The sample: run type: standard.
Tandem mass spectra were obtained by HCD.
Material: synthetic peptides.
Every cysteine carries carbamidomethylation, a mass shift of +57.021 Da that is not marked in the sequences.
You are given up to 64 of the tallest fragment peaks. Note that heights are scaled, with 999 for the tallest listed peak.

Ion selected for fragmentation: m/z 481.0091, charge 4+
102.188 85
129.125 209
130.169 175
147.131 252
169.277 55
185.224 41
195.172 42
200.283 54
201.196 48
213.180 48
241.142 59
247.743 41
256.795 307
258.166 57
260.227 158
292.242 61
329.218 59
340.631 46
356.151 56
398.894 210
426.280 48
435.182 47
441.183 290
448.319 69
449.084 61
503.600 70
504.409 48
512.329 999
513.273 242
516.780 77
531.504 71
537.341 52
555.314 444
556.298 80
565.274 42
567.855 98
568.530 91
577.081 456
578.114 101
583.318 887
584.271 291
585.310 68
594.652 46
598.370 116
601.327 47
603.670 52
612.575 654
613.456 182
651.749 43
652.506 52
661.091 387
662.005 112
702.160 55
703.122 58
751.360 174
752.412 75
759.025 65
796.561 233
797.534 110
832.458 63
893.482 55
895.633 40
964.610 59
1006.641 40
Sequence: EEDRAPAEQVPRSPVIK [low]
Observed mass: 1920.007 Da
Peak labels:
- b8-NH3^2, 441.183
- y9^2, 512.329